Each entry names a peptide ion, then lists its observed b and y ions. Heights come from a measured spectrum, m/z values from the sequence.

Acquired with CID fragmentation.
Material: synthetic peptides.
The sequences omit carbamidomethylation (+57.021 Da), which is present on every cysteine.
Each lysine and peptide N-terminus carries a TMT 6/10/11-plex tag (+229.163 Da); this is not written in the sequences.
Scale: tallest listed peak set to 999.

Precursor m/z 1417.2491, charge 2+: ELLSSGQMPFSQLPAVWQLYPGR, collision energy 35
pic 472.297 / 117 "b2"
pic 492.257 / 74 "y4"
pic 585.381 / 191 "b3"
pic 605.341 / 53 "y5"
pic 672.413 / 138 "b4"
pic 733.399 / 85 "y6"
pic 759.445 / 96 "b5"
pic 816.466 / 96 "b6"
pic 919.478 / 361 "y7"
pic 944.525 / 648 "b7"
pic 945.490 / 319 "y16++"
pic 1018.547 / 106 "y8"
pic 1075.566 / 659 "b8"
pic 1089.584 / 42 "y9"
pic 1172.618 / 21 "b9"
pic 1186.637 / 999 "y10"
pic 1299.721 / 255 "y11"
pic 1319.687 / 96 "b10"
pic 1427.779 / 42 "y12"
pic 1514.811 / 138 "y13"
pic 1534.777 / 191 "b12"
pic 1647.861 / 361 "b13"
pic 1661.880 / 42 "y14"
pic 1758.933 / 723 "y15"
pic 1815.951 / 42 "b15"
pic 1889.973 / 128 "y16"
pic 1915.020 / 106 "b16"

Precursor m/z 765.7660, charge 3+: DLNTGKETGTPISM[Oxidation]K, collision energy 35
pic 544.329 / 62 "b6++"
pic 608.851 / 187 "b7++"
pic 659.374 / 62 "b8++"
pic 730.393 / 187 "b5"
pic 738.409 / 999 "b10++"
pic 820.480 / 125 "y5"
pic 843.477 / 125 "b12++"

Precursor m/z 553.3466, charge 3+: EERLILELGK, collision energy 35
pic 188.642 / 20 "y1++"
pic 273.694 / 10 "y3++"
pic 322.682 / 270 "b3++"
pic 359.213 / 200 "b1"
pic 376.276 / 190 "y1"
pic 379.224 / 110 "b4++"
pic 433.297 / 999 "y2"
pic 435.766 / 300 "b5++"
pic 488.255 / 150 "b2"
pic 492.308 / 310 "b6++"
pic 507.842 / 10 "y7++"
pic 546.381 / 619 "y3"
pic 556.829 / 390 "b7++"
pic 585.892 / 300 "y8++"
pic 613.371 / 310 "b8++"
pic 641.882 / 150 "b9++"
pic 644.357 / 30 "b3"
pic 650.414 / 949 "y9++"
pic 675.424 / 450 "y4"
pic 757.441 / 30 "b4"
pic 788.508 / 270 "y5"
pic 870.525 / 50 "b5"
pic 901.592 / 80 "y6"
pic 983.609 / 40 "b6"
pic 1014.676 / 90 "y7"
pic 1112.651 / 70 "b7"
pic 1225.735 / 20 "b8"
pic 1282.757 / 10 "b9"

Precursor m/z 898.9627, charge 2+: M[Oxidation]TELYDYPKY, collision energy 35
pic 377.206 / 20 "b1"
pic 539.339 / 30 "y2"
pic 607.296 / 60 "b3"
pic 636.392 / 260 "y3"
pic 720.380 / 60 "b4"
pic 799.455 / 999 "y4"
pic 808.426 / 170 "b9++"
pic 883.443 / 40 "b5"
pic 914.482 / 90 "y5"
pic 998.470 / 569 "b6"
pic 1077.545 / 120 "y6"
pic 1161.534 / 110 "b7"
pic 1190.630 / 110 "y7"
pic 1319.672 / 40 "y8"
pic 1420.720 / 60 "y9"

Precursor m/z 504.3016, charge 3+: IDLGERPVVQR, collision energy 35
pic 175.119 / 30 "y1"
pic 299.687 / 10 "y5++"
pic 377.738 / 50 "y6++"
pic 402.246 / 10 "y3"
pic 457.269 / 110 "b6++"
pic 458.281 / 490 "b2"
pic 527.312 / 999 "y9++"
pic 555.329 / 20 "b8++"
pic 571.365 / 20 "b3"
pic 584.825 / 10 "y10++"
pic 598.367 / 120 "y5"
pic 604.864 / 50 "b9++"
pic 628.387 / 20 "b4"
pic 668.893 / 110 "b10++"
pic 757.429 / 30 "b5"

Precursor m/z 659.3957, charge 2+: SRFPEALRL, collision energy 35
pic 359.216 / 130 "b4++"
pic 472.324 / 478 "y4"
pic 473.303 / 174 "b2"
pic 501.298 / 43 "y8++"
pic 515.798 / 87 "b7++"
pic 593.848 / 999 "b8++"
pic 620.372 / 130 "b3"
pic 698.420 / 130 "y6"
pic 845.488 / 174 "y7"
pic 846.467 / 521 "b5"
pic 1030.588 / 87 "b7"

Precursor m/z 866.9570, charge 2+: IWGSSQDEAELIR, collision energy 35
pic 288.203 / 26 "y2"
pic 343.254 / 597 "b1"
pic 365.708 / 13 "y6++"
pic 401.287 / 221 "y3"
pic 487.251 / 26 "y8++"
pic 529.334 / 272 "b2"
pic 530.330 / 234 "y4"
pic 574.283 / 26 "y10++"
pic 586.355 / 208 "b3"
pic 601.367 / 519 "y5"
pic 602.794 / 104 "y11++"
pic 673.387 / 156 "b4"
pic 695.833 / 52 "y12++"
pic 730.409 / 999 "y6"
pic 760.419 / 104 "b5"
pic 845.436 / 415 "y7"
pic 888.478 / 104 "b6"
pic 973.495 / 78 "y8"
pic 1003.505 / 688 "b7"
pic 1060.527 / 104 "y9"
pic 1132.547 / 221 "b8"
pic 1147.559 / 117 "y10"
pic 1203.584 / 65 "b9"
pic 1204.580 / 402 "y11"
pic 1332.627 / 143 "b10"
pic 1390.660 / 324 "y12"
pic 1445.711 / 52 "b11"
pic 1558.795 / 65 "b12"

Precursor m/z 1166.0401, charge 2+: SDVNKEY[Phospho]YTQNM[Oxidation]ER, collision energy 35
pic 432.229 / 559 "b2"
pic 451.197 / 50 "y3"
pic 531.298 / 130 "b3"
pic 565.240 / 100 "y4"
pic 645.341 / 230 "b4"
pic 687.839 / 20 "b7++"
pic 693.298 / 100 "y5"
pic 769.371 / 10 "b8++"
pic 794.346 / 120 "y6"
pic 819.894 / 30 "b9++"
pic 843.873 / 60 "y10++"
pic 883.924 / 70 "b10++"
pic 900.895 / 320 "y11++"
pic 940.945 / 130 "b11++"
pic 950.429 / 999 "y12++"
pic 957.409 / 170 "y7"
pic 1002.598 / 380 "b5"
pic 1007.943 / 360 "y13++"
pic 1014.463 / 60 "b12++"
pic 1078.984 / 390 "b13++"
pic 1131.641 / 649 "b6"
pic 1200.439 / 310 "y8"
pic 1329.482 / 90 "y9"
pic 1374.671 / 180 "b7"
pic 1537.734 / 130 "b8"
pic 1638.782 / 50 "b9"
pic 1686.740 / 130 "y10"
pic 1766.840 / 150 "b10"
pic 1800.783 / 80 "y11"
pic 1880.883 / 80 "b11"
pic 1899.851 / 310 "y12"

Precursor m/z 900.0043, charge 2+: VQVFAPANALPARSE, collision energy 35
pic 329.239 / 180 "b1"
pic 391.194 / 10 "y3"
pic 429.227 / 40 "y8++"
pic 457.297 / 420 "b2"
pic 556.366 / 350 "b3"
pic 559.283 / 250 "y5"
pic 672.367 / 70 "y6"
pic 703.434 / 559 "b4"
pic 743.405 / 70 "y7"
pic 774.471 / 689 "b5"
pic 782.962 / 220 "b13++"
pic 826.478 / 110 "b14++"
pic 857.448 / 50 "y8"
pic 871.524 / 20 "b6"
pic 928.485 / 50 "y9"
pic 942.561 / 40 "b7"
pic 1025.537 / 999 "y10"
pic 1056.604 / 80 "b8"
pic 1096.575 / 509 "y11"
pic 1127.641 / 200 "b9"
pic 1240.725 / 390 "b10"
pic 1243.643 / 719 "y12"
pic 1342.711 / 310 "y13"
pic 1408.815 / 20 "b12"
pic 1470.770 / 430 "y14"